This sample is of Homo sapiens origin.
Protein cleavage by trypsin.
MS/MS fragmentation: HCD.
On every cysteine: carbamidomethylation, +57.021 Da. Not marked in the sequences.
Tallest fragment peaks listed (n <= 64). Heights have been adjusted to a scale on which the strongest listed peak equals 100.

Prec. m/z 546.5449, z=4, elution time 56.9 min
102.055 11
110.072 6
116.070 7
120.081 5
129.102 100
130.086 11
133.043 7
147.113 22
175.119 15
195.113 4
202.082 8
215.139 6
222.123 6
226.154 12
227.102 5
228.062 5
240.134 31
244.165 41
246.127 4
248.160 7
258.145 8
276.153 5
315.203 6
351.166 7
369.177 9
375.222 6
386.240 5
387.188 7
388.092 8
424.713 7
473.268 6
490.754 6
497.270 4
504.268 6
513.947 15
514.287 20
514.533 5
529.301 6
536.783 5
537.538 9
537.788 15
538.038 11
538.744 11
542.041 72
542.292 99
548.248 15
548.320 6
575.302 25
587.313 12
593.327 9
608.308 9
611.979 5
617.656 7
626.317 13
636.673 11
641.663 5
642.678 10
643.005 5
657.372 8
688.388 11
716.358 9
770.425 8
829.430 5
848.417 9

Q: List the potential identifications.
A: EKEKEPEKLDKLENSAAPK
How sure: secure

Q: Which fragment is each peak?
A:
129.102	y1-H2O
542.292	p-NH3^4+
542.041	p-H2O^4+
244.165	y2
240.134	b2-H2O
147.113	y1
513.947	y14^3+
626.317	b5-H2O
226.154	y2-H2O
587.313	y6
130.086	y1-NH3
102.055	a1
642.678	y17^3+
716.358	y7
593.327	y11^2+
369.177	b3-H2O
258.145	b2
770.425	y14^2+
202.082	int(NS)
657.372	y12^2+
387.188	b3
473.268	y5
490.754	b8-H2O^2+
315.203	y3
227.102	int(EP)
536.783	y10^2+
386.240	y4
829.430	y8
497.270	b4-H2O